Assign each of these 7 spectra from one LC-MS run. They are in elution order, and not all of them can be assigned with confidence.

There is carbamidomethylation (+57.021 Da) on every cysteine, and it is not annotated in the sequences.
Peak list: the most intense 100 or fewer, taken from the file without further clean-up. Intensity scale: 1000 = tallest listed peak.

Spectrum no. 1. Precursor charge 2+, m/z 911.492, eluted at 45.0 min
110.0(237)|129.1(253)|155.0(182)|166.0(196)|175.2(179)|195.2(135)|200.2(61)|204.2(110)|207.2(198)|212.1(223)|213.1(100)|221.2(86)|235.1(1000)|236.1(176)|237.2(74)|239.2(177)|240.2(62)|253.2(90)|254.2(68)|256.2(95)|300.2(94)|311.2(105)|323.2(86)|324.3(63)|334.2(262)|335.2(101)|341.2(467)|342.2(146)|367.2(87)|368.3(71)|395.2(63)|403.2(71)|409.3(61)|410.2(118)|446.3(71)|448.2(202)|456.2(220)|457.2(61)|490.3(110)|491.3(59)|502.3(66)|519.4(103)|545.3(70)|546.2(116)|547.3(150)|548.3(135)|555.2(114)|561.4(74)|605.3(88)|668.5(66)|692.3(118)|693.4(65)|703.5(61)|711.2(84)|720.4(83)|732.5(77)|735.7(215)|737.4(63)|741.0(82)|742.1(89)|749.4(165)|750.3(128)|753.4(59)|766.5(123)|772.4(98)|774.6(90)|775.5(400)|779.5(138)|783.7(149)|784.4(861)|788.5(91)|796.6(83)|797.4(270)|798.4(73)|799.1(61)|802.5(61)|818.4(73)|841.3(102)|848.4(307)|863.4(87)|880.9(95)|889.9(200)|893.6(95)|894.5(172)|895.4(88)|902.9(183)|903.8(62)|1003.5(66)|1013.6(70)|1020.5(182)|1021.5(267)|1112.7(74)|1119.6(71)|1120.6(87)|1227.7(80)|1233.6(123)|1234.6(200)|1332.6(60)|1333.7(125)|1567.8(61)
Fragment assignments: y2 at 204.2 | y3 at 341.2 | y4 at 456.2 | y5 at 555.2 | y6 at 692.3 | y7 at 749.4 | y10 at 1020.5 | y11 at 1119.6 | y12 at 1233.6 | y13 at 1332.6 | y14(2+) at 735.7 | y16(2+) at 848.4 | b2 at 256.2 | b4 at 490.3 | b6 at 703.5 | b7 at 802.5 | y1-18 at 129.1 | y3-18 at 323.2 | y10-17 at 1003.5 | b2-17 at 239.2 | b8-18 at 841.3 | b11-18 at 1112.7 | a5 at 561.4 | a7 at 774.6 | immonium H at 110.0 | y4 iso1 at 457.2 | y6 iso1 at 693.4
Proposed peptide: [+26.0157]-TKPHVNVGTIGHVDHGK
Probability correct: 0.70
Could also be: something unlisted (prob. 0.30)

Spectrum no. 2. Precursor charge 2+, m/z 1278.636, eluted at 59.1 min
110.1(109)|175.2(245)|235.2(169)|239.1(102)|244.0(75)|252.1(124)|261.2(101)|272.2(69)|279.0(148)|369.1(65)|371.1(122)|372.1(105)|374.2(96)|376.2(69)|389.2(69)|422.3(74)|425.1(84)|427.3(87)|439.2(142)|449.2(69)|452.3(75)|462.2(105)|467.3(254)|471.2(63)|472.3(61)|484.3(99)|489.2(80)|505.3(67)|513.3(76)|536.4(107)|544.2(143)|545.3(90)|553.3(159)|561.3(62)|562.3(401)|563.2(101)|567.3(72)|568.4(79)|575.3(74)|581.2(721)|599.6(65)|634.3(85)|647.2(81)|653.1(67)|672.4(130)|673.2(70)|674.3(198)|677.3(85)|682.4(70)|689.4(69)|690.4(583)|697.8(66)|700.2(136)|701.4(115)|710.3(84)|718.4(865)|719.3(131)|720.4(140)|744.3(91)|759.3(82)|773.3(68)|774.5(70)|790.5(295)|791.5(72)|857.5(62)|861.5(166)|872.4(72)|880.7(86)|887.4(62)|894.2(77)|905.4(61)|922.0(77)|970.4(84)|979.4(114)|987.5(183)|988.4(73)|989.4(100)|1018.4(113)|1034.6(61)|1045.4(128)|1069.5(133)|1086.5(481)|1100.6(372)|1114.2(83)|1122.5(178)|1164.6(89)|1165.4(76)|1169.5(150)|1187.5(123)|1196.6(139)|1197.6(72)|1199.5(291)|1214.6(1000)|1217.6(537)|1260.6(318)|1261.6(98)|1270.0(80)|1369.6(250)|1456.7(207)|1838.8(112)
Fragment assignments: y1 at 175.2 | y5 at 545.3 | y7 at 689.4 | y8 at 790.5 | y9 at 861.5 | y11 at 989.4 | y12 at 1086.5 | y14 at 1369.6 | y15 at 1456.7 | y22(2+) at 1114.2 | y23(2+) at 1164.6 | b4 at 467.3 | b5 at 581.2 | b6 at 718.4 | b9 at 987.5 | b10 at 1100.6 | b11 at 1187.5 | y7-17 at 672.4 | y8-17 at 773.3 | b4-18 at 449.2 | b9-17 at 970.4 | b11-18 at 1169.5 | a4 at 439.2 | a5 at 553.3 | a6 at 690.4 | immonium H at 110.1 | y7-17 iso1 at 673.2 | b6 iso1 at 719.3 | y8 iso1 at 791.5 | b9 iso1 at 988.4
Proposed peptide: VETHNHPTAISPWPGAATGSGGE[+14.0157]IR
Probability correct: 0.85
Could also be: something unlisted (prob. 0.15)
Mods: methylation on E23

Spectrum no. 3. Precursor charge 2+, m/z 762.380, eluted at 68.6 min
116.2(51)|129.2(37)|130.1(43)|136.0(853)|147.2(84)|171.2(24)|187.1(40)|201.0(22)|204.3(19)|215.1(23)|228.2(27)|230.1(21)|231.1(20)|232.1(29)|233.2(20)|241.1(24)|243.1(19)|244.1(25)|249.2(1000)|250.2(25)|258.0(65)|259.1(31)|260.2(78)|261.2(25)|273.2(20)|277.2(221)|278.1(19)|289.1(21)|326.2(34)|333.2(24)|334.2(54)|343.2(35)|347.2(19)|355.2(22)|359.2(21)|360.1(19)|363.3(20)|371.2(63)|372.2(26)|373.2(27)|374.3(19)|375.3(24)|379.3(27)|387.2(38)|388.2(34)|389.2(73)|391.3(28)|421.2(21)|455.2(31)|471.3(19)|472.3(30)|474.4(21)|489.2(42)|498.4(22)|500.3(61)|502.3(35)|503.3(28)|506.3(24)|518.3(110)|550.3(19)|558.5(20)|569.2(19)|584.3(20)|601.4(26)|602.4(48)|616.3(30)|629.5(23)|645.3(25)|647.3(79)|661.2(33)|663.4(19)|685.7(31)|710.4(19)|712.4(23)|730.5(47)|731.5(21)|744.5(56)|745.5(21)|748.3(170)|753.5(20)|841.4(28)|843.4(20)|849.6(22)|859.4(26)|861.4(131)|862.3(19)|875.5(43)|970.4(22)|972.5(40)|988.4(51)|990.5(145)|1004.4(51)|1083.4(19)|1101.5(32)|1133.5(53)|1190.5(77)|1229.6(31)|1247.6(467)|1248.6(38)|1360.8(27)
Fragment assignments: y1 at 147.2 | y2 at 260.2 | y3 at 389.2 | y4 at 518.3 | y5 at 647.3 | y6 at 748.3 | y7 at 861.4 | y8 at 990.5 | y9 at 1133.5 | y10 at 1190.5 | y11 at 1247.6 | y12 at 1360.8 | b2 at 277.2 | b3 at 334.2 | b4 at 391.3 | b6 at 663.4 | y1-18 at 129.2 | y1-17 at 130.1 | y3-18 at 371.2 | y4-18 at 500.3 | y7-18 at 843.4 | y8-18 at 972.5 | y11-18 at 1229.6 | b4-18 at 373.2 | b6-18 at 645.3 | b8-18 at 859.4 | b9-18 at 988.4 | a2 at 249.2 | a4 at 363.3 | a5 at 506.3 | y7 iso1 at 862.3 | y11 iso1 at 1248.6
Proposed peptide: YLGGE[+14.0157]ELTEEEIK
Probability correct: 0.85
Could also be: YLGGEE[+14.0157]LTEEEIK (prob. 0.05)
The site of the modification is ambiguous.
Mods: methylation on E5

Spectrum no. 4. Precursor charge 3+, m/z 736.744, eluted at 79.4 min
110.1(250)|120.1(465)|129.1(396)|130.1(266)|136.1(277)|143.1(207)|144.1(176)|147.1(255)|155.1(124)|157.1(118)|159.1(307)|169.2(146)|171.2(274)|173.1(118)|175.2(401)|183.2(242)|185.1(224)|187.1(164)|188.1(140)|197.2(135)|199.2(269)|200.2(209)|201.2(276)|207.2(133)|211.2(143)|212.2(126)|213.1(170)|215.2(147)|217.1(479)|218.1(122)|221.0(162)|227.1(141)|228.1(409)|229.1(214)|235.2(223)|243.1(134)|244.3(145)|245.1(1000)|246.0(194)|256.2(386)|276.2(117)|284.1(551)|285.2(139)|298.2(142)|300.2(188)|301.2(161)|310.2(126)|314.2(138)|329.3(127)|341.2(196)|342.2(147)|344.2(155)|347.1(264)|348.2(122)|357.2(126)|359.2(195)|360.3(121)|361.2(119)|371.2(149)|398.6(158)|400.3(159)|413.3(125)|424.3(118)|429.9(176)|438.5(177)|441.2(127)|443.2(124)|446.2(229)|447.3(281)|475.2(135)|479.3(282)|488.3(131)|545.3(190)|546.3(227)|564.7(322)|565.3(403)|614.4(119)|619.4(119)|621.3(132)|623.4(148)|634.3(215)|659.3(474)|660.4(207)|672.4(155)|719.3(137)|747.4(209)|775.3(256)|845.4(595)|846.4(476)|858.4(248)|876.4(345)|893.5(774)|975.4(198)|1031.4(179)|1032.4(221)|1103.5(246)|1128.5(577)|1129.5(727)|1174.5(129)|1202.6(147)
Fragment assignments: y1 at 147.1 | y5 at 546.3 | y6 at 659.3 | y8 at 893.5 | b1 at 199.2 | b2 at 256.2 | b3 at 371.2 | b8 at 876.4 | b9 at 975.4 | b9(2+) at 488.3 | b10 at 1103.5 | b11 at 1202.6 | y2-17 at 243.1 | y3-17 at 314.2 | b8-18 at 858.4 | a1 at 171.2 | a2 at 228.1 | b7 or b14(2+) at 775.3 | immonium H at 110.1 | immonium Y at 136.1 | y6 iso1 at 660.4
Proposed peptide: [+42.0106]-RGDYLGATVQVIPHITNAIK
Probability correct: 0.35
Could also be: something unlisted (prob. 0.65)

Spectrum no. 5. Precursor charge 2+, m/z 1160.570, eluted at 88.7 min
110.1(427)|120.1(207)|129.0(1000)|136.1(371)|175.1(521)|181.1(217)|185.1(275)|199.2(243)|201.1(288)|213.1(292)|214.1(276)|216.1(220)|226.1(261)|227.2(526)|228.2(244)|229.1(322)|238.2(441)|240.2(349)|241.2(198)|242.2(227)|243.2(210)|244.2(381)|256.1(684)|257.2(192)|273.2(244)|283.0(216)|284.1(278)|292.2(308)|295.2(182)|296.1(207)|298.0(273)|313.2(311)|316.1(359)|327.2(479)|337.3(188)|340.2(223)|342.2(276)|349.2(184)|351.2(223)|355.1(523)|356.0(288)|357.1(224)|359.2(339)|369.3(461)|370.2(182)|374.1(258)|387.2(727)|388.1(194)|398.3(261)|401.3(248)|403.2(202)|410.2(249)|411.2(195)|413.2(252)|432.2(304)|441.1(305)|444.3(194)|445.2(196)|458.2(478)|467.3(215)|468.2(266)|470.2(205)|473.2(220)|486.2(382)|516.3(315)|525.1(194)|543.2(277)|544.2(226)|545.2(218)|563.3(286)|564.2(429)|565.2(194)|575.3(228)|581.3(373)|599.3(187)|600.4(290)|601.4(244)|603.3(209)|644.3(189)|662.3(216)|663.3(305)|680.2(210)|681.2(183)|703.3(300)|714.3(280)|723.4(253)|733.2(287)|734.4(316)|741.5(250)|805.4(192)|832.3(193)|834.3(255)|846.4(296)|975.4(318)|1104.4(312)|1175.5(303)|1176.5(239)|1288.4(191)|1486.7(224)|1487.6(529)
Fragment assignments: y1 at 175.1 | y3 at 432.2 | y4 at 545.2 | y5 at 644.3 | y7 at 832.3 | y8 at 975.4 | y9 at 1104.4 | y10 at 1175.5 | y13 at 1486.7 | b2 at 229.1 | b3 at 316.1 | b4 at 387.2 | b5 at 486.2 | b6 at 543.2 | b8 at 834.3 | b3-18 at 298.0 | b5-18 at 468.2 | b6-18 at 525.1 | a2 at 201.1 | a4 at 359.2 | a5 at 458.2 | immonium Y at 136.1 | b4 iso1 at 388.1 | y10 iso1 at 1176.5
Proposed peptide: MPSAVGYQPTLAEE[+14.0157]MGVLQER
Probability correct: 0.75
Could also be: MPSAVGYQPTLAE[+14.0157]EMGVLQER (prob. 0.10); something unlisted (prob. 0.15)
The site of the modification is ambiguous.

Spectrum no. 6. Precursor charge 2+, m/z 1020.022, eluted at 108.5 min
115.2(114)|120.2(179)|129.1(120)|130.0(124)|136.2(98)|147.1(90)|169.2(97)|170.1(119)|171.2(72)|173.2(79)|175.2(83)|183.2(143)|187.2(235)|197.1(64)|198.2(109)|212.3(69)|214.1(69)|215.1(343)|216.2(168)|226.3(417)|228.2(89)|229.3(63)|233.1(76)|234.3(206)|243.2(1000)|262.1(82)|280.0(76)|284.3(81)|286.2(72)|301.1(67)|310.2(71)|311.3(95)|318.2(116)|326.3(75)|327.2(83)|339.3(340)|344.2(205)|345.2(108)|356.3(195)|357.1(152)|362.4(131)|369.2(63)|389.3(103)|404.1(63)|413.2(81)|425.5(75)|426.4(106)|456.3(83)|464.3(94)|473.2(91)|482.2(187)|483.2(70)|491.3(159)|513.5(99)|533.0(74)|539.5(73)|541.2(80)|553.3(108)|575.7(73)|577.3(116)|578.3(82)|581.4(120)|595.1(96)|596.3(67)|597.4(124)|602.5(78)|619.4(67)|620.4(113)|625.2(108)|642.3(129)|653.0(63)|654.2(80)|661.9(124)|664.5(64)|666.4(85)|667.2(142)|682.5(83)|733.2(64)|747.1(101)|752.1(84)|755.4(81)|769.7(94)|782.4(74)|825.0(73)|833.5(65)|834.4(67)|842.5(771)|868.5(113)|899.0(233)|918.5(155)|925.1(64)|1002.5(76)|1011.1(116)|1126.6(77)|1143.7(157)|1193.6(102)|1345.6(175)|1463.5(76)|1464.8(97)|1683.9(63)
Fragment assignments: y1 at 147.1 | y2 at 234.3 | y3 at 362.4 | y4 at 491.3 | y5 at 620.4 | y12 at 1345.6 | y15 at 1683.9 | y15(2+) at 842.5 | y16(2+) at 899.0 | b2 at 243.2 | b3 at 356.3 | b5 at 581.4 | b8 at 918.5 | b11 at 1193.6 | y1-18 at 129.1 | y1-17 at 130.0 | y3-18 at 344.2 | y4-18 at 473.2 | y12-18(2+) at 664.5 | y15-18(2+) at 833.5 | a2 at 215.1 | a4 at 425.5 | a5 at 553.3 | a6 at 666.4 | precursor-18(2+) at 1011.1 | immonium F at 120.2
Proposed peptide: LELPQLSDFGALLEEQSK and a sodium ion in place of a proton (+21.982 Da), position not fixed by the fragments
Probability correct: 0.90

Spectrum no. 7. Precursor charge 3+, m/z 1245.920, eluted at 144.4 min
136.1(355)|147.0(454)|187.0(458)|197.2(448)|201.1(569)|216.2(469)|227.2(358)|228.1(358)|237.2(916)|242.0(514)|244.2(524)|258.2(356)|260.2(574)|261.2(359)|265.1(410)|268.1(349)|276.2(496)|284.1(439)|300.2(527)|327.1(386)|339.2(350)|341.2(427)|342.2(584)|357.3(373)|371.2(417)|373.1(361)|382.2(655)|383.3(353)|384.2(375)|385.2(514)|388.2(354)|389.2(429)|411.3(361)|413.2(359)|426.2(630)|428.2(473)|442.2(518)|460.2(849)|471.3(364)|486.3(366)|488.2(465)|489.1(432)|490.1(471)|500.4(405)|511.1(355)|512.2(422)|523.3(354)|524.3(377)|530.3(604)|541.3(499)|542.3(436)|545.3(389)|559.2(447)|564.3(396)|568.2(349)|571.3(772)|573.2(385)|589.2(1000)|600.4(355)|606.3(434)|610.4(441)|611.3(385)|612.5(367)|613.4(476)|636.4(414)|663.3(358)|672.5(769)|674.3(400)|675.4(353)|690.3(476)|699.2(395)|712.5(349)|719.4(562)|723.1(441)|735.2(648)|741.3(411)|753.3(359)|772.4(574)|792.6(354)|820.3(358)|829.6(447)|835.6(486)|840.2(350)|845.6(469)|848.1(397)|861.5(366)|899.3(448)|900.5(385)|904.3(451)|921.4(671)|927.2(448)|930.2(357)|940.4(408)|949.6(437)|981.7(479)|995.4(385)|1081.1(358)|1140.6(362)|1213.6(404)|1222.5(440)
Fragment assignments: y1 at 147.0 | y2 at 260.2 | y3 at 389.2 | y4 at 460.2 | y5 at 589.2 | y7 at 899.3 | b2 at 265.1 | b5 at 523.3 | b7 at 753.3 | y10 or b11 at 1222.5 | immonium Y at 136.1
Proposed peptide: TYGSNTEWILGEATSLLDLGEDFGHEFYEAELK selected as M+1
Probability correct: 0.80
Could also be: something unlisted (prob. 0.20)

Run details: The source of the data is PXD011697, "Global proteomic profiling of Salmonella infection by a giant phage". Taxon: Salmonella phage SPN3US. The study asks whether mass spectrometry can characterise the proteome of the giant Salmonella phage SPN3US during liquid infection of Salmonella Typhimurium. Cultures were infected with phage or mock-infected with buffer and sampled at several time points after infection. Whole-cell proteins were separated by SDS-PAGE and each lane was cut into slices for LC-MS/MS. Sample conditions: material: cells; medium: M9CA medium with glucose. Protein digestion was performed with trypsin. Analysis was carried out on Orbitrap Fusion Lumos. Fragment m/z values are accurate only to about 0.5.